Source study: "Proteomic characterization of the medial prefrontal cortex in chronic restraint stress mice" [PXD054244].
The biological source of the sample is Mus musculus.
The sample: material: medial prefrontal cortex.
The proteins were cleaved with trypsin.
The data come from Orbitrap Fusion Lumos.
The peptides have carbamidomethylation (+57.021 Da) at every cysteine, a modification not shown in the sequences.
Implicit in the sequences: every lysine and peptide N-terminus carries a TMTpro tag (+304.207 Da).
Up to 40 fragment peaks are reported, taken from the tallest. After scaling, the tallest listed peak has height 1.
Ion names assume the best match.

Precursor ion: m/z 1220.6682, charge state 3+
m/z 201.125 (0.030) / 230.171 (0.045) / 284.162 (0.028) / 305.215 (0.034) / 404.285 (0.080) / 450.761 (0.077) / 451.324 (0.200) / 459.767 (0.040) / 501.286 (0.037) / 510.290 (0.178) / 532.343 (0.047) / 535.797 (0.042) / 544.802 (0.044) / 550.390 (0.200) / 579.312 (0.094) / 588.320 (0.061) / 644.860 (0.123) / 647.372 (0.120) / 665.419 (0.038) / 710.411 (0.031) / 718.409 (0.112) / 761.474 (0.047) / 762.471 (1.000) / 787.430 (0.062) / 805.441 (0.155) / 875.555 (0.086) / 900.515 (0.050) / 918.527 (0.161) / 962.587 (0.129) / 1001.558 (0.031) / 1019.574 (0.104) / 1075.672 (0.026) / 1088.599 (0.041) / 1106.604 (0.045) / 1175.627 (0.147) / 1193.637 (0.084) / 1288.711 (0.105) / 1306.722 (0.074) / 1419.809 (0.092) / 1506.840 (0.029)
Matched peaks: 451.324 (y1) | 550.390 (y2) | 665.419 (y3) | 762.471 (y4) | 875.555 (y5) | 962.587 (y6) | 1075.672 (y7) | 404.285 (b1) | 532.343 (b2) | 647.372 (b3) | 718.409 (b4) | 805.441 (b5) | 918.527 (b6) | 1019.574 (b7) | 1106.604 (b8) | 1193.637 (b9) | 1306.722 (b10) | 1419.809 (b11) | 1506.840 (b12) | 787.430 (b5-H2O) | 900.515 (b6-H2O) | 1001.558 (b7-H2O) | 1088.599 (b8-H2O) | 1175.627 (b9-H2O) | 1288.711 (b10-H2O) | 201.125 (internal SL) | 305.215 (cleaved tag)
Interpretation: VQDASLTSSILSGASLTDSTSSATLSIPDVK [99%]
PTMs: only the fixed ones
Chemical formula: C144[13C]14H269N35[15N]4O58
Calculated monoisotopic mass: 3658.9650 Da
Error: +4.9 ppm
Explained intensity: 79%
Species: Mus musculus
Precursor neutral mass: 3658.983 Da